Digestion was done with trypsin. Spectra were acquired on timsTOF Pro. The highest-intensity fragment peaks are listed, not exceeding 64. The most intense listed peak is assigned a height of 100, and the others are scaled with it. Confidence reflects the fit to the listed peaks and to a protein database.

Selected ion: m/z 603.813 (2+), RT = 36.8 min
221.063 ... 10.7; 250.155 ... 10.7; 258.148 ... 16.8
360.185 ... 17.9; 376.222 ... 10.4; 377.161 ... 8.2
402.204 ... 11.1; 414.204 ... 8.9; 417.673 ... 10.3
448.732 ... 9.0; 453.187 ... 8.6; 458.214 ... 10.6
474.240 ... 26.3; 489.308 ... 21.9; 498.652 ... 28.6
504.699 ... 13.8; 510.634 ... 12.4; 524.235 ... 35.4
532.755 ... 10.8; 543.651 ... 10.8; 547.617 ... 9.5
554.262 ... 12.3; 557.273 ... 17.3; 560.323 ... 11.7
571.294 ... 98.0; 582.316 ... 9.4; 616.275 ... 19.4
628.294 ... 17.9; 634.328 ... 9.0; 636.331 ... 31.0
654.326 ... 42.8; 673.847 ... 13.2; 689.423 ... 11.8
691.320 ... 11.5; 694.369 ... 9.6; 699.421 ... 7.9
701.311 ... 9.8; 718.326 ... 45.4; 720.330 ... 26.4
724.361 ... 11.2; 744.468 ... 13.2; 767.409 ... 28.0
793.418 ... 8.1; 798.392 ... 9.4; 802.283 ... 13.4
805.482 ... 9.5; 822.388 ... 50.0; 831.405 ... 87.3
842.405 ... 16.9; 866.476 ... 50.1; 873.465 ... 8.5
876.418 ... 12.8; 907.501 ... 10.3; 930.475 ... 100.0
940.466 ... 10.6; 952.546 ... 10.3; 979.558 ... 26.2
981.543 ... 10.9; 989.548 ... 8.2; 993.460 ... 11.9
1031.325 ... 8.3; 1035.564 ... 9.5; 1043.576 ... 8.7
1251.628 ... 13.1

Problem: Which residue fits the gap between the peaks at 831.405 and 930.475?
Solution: The difference is 99.070, which corresponds to valine (V), residue mass 99.068.

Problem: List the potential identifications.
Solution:
1. YLVLM[+15.9949]PNNAR (confidence 99%)

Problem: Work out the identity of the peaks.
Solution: 930.475 (y8), 571.294 (y5), 831.405 (y7), 866.476 (y8-CH4SO), 718.326 (y6), 654.326 (y6-CH4SO), 636.331 (b5), 767.409 (y7-CH4SO), 474.240 (y4), 979.558 (y9-CH4SO), 489.308 (b4), 554.262 (y5-NH3), 376.222 (b3), 701.311 (y6-NH3), 1043.576 (y9)

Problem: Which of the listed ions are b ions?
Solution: b3, b4 and b5.

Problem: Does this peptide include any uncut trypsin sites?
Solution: No missed cleavages.

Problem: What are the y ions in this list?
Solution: y4, y5, y6, y7, y8 and y9.